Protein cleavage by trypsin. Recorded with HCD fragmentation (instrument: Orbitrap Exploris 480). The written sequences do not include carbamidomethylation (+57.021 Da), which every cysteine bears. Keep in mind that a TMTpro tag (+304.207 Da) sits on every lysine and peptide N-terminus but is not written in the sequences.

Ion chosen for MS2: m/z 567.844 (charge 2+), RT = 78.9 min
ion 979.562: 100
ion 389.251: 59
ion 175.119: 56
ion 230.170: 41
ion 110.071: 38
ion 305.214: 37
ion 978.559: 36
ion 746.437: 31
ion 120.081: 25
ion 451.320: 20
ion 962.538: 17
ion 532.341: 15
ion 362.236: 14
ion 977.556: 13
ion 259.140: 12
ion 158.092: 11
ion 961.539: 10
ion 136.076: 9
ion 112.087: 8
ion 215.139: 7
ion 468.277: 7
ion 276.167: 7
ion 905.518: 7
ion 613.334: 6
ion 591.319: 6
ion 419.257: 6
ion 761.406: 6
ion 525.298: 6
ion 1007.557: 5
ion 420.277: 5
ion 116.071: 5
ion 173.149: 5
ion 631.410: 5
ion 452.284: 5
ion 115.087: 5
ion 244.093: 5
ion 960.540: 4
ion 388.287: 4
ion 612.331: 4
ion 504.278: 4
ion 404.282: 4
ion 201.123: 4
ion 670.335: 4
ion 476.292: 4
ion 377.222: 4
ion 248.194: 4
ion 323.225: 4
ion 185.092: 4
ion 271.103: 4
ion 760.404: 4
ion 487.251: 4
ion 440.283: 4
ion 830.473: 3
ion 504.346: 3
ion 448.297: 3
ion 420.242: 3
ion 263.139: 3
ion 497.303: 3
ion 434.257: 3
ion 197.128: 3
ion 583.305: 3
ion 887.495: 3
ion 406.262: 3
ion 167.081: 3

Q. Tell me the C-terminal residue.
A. Arginine [R].

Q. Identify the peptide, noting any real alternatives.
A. GGLVDITR, confident

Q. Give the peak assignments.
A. y1 175.119; y2 276.167; y3 389.251; y4 504.278; b1 362.236; b2 419.257; b3 532.341; b4 631.410; b5 746.437; y1-NH3 158.092; y2-NH3 259.140; y4-NH3 487.251; a3 504.346; Imm-R-NH3 112.087; cleaved tag 305.214

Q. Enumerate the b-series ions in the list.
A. b1, b2, b3, b4 and b5.

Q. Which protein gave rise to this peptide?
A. Cysteine-rich secretory protein LCCL domain-containing 2 (CRISPLD2, Q9H0B8), residues 345 to 352.

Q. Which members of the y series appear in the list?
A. y1, y2, y3 and y4.